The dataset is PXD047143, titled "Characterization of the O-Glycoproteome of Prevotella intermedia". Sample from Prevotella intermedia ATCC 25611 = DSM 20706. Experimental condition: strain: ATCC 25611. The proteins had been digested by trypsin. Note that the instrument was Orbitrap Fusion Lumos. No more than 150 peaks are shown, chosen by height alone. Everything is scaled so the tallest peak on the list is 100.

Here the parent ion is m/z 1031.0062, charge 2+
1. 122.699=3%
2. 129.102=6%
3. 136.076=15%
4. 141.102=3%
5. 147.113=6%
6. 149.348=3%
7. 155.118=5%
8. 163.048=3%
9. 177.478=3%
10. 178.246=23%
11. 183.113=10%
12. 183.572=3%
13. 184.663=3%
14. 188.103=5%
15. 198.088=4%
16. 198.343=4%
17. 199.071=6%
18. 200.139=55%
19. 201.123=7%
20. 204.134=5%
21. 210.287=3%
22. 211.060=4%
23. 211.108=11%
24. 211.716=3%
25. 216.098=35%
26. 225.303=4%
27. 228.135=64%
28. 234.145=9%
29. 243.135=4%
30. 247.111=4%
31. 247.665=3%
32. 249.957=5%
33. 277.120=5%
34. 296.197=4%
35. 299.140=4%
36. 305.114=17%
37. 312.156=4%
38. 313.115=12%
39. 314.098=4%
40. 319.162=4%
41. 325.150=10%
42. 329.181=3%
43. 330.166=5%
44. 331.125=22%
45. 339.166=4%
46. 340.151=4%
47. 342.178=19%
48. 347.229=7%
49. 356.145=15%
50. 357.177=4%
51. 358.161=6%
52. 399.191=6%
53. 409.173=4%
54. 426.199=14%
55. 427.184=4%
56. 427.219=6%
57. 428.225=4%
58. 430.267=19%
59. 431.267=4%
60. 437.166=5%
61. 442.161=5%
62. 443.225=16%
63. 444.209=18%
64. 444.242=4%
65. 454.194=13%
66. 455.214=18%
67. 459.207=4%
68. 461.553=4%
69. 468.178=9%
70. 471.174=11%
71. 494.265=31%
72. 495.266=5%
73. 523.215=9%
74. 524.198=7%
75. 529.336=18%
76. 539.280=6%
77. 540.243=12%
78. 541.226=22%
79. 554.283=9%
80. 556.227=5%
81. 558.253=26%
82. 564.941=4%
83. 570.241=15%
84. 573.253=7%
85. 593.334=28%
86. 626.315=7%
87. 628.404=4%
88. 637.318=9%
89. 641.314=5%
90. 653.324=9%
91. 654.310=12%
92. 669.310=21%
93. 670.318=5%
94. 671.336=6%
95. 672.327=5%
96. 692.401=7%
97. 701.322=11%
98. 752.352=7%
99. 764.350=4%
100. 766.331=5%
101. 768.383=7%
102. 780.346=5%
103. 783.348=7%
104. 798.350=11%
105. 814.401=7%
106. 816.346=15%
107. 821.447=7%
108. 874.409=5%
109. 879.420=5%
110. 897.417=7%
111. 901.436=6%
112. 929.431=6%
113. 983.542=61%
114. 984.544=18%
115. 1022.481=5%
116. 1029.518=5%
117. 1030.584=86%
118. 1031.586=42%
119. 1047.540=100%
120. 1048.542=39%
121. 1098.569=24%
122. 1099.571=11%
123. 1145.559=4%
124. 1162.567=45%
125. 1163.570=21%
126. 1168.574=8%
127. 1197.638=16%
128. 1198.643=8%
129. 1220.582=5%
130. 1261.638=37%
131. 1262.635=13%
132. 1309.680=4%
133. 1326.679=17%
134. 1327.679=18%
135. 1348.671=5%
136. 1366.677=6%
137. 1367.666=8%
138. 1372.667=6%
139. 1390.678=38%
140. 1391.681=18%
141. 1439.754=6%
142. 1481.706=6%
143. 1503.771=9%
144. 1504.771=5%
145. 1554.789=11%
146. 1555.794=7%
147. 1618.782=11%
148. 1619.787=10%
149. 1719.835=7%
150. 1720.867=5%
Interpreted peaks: y1 +K = 147.113, y2 +S = 234.145, y3 +I = 347.229, y4 +M[Oxidation] = 494.265, y5 +V = 593.334, y6 +V = 692.401, y7 +E = 821.447, y9 +PE = 1047.540, y10 +D = 1162.567, y11 +V = 1261.638, y12 +E = 1390.678, y13 +I = 1503.771, y14 +D = 1618.782, y15 +T = 1719.835, b2 +NL = 228.135, b3 +N = 342.178, b4 +T = 443.225, b5 +D = 558.253, b6 +I = 671.336, y1-H2O = 129.102, y4-CH4SO = 430.267, y5-CH4SO = 529.336, y6-CH4SO = 628.404, y9-CH4SO = 983.542, y10-CH4SO = 1098.569, y11-CH4SO = 1197.638, y12-CH4SO = 1326.679, y12-H2O = 1372.667, y14-CH4SO = 1554.789, b2-NH3 = 211.108, b3-NH3 = 325.150, b4-NH3 = 426.199, b5-H2O = 540.243, b5-NH3 = 541.226, b6-H2O = 653.324, b6-NH3 = 654.310, b7-NH3 = 783.348, a2 = 200.139, internal-IS-H2O = 183.113, internal-NT-CO = 188.103, internal-NT-H2O = 198.088, internal-IS = 201.123, internal-NT = 216.098, internal-IE = 243.135, internal-VM[Oxidation] = 247.111, internal-VDP = 312.156, internal-NTD-H2O = 313.115, internal-LNT = 329.181, internal-TDI = 330.166, internal-NTD = 331.125, internal-DIE-H2O = 340.151, internal-PEE = 356.145, internal-DIE = 358.161, internal-LNTD = 444.209, internal-PEEV = 455.214, internal-TDIE = 459.207, internal-DPEE = 471.174, internal-PEEVV = 554.283, internal-PEEVVM[Oxidation] = 701.322, y4-CH4SO M+1 = 431.267, y4 M+1 = 495.266, y9-CH4SO M+1 = 984.544, y9 M+1 = 1048.542, y10-CH4SO M+1 = 1099.571, y10 M+1 = 1163.570, y11-CH4SO M+1 = 1198.643, y11 M+1 = 1262.635, y12-CH4SO M+1 = 1327.679, y12 M+1 = 1391.681, y13 M+1 = 1504.771, y14-CH4SO M+1 = 1555.794, y14 M+1 = 1619.787
First choice: NLNTDIEVDPEEVVM[Oxidation]ISK
Confidence in the match: secure, 99%
Modifications: oxidation on M15 | Formula: C87H145N21O34S | Calculated monoisotopic mass: 2059.9984 Da | Explained intensity: 67% | Measured neutral mass: 2059.998 Da | Residues the ladder does not order: N1-L2, P10-E11